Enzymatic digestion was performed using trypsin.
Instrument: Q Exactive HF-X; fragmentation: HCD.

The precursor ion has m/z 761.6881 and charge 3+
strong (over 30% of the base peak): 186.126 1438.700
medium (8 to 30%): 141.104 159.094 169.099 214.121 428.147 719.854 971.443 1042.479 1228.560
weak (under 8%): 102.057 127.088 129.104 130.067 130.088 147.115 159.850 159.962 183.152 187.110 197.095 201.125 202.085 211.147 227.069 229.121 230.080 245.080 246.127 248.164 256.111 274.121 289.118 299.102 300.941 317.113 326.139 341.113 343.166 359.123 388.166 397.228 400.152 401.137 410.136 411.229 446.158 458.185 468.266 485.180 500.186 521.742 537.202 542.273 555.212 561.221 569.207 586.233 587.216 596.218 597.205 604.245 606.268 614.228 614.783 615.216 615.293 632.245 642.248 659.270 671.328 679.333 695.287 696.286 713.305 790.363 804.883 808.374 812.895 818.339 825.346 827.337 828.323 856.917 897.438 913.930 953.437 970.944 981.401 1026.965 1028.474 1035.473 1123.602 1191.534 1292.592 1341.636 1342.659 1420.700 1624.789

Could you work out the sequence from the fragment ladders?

Since the precursor at m/z 761.6881 has charge 3+, its neutral mass is 2282.042 Da.

From a start of water plus a proton (19.018), the y ions read from the C-terminal end:
y1 147.115: +128.097 = K
y2 248.164: +101.049 = T
y3 411.229: +163.065 = Y
y4 542.273: +131.044 = M
y5 679.333: +137.060 = H
y6 808.374: +129.041 = E
y7 971.443: +163.069 = Y
y8 1042.479: +71.036 = A
y9 1228.560: +186.081 = W
y10 1341.636: +113.076 = L/I
y11 1438.700: +97.064 = P
y12 1624.789: +186.089 = W
How far from the last y ion to MH+? 658.26 = an unread stretch

With a proton (1.007) as the starting point, the b ladder from the N-terminus reads:
b2 214.121: +213.114 = possibly G + R, or N + V (order not shown)
b3 343.166: +129.045 = E
b ion 659.270: +316.104 = an unread stretch

Result: (213.114 Da)E(316.104 Da)WPLWAYEHMYTK, incomplete where a mass is shown. Mass does not tell L from I, so L stands for either.

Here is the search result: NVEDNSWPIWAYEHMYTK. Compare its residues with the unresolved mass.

Gap 213.114 -> NV (213.111)
Gap 316.104 -> DNS (316.102)
Its calculated mass is 2282.010 Da, and the precursor gives 2282.042.

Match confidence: 99%
Peak identities: imm E = 102.057; y_1-H2O = 129.104; y_1-NH3 = 130.088; y_1 = 147.115; imm W = 159.094; PI-CO internal = 183.152; a_2 = 186.126; b_2-NH3 = 197.095; VE-CO internal = 201.125; NS internal = 202.085; PI internal = 211.147; b_2 = 214.121; ED-H2O internal = 227.069; VE internal = 229.121; DN internal = 230.080; ED internal = 245.080; SW-CO internal = 246.127; y_2 = 248.164; SW-H2O internal = 256.111; SW internal = 274.121; DNS-H2O internal = 299.102; DNS internal = 317.113; b_3-NH3 = 326.139; EDN-H2O internal = 341.113; b_3 = 343.166; EDN internal = 359.123; NSW internal = 388.166; WPI internal = 397.228; y_3 = 411.229; EDNS internal = 446.158; PIWA internal = 468.266; y_8²⁺ = 521.742; y_4 = 542.273; b_5-NH3 = 555.212; YEHM internal = 561.221; y_9-NH3²⁺ = 606.268; y_9²⁺ = 614.783; b_6-NH3 = 642.248; b_6 = 659.270; y_10²⁺ = 671.328; y_5 = 679.333; y_11²⁺ = 719.854; y_6-H2O = 790.363; y_6 = 808.374; y_12²⁺ = 812.895; b_7-H2O = 827.337; b_7-NH3 = 828.323; y_7-H2O = 953.437; y_15²⁺ = 970.944; y_7 = 971.443; y_16-NH3²⁺ = 1026.965; y_16²⁺ = 1035.473; y_8 = 1042.479; y_9 = 1228.560; y_10 = 1341.636; y_11-H2O = 1420.700; y_11 = 1438.700; y_12 = 1624.789